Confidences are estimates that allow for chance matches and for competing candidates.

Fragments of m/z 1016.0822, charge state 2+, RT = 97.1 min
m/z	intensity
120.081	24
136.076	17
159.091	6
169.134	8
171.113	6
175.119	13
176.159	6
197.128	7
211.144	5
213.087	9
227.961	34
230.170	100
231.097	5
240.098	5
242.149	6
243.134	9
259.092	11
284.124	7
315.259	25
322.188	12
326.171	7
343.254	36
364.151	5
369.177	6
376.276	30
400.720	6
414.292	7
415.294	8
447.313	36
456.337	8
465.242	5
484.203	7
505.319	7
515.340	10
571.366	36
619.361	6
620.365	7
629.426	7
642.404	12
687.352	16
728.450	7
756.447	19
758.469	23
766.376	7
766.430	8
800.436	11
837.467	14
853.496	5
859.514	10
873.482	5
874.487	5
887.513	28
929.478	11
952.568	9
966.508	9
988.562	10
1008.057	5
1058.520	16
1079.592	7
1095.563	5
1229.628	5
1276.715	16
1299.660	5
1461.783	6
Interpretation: [+229.1629]-ILDANPVLEAFGN[+0.9840]AK[+229.1629]
Assignment confidence: very strong, 99%
Mods: a TMT 6/10/11-plex tag on the N-terminus, deamidation on N13 and a TMT 6/10/11-plex tag on K15 | Error: +2.2 ppm | Bond coverage: 13 of 14 | From protein: Myosin heavy chain 95F (jar, Q01989) | Position in protein: 182-196
Fragment matches: 376.28 -> y1 +K[+229.1629], 447.31 -> y2 +A, 619.36 -> y4 +GN[+0.9840], 766.43 -> y5 +F, 837.47 -> y6 +A, 966.51 -> y7 +E, 1079.59 -> y8 +L, 343.25 -> b1 +[+229.1629]-I, 456.34 -> b2 +L, 571.37 -> b3 +D, 642.40 -> b4 +A, 756.45 -> b5 +N, 853.50 -> b6 +P, 952.57 -> b7 +V, 315.26 -> a1, 728.45 -> a5, 120.08 -> immonium F, 230.17 -> tag ion

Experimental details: The sample was prepared from Drosophila melanogaster. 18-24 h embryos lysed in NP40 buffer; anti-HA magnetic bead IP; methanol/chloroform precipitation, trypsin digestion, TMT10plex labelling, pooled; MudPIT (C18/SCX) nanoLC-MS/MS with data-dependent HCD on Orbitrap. Conditions of this sample: material: embryos; time: 18-24 h after egg laying; extract: anti-HA immunoprecipitation; mixed conditions: BRWD3-HA IP and Oregon-R control IP, 3 replicates each. Digestion protease: trypsin. Precursors were fragmented using HCD; instrument: Orbitrap Fusion.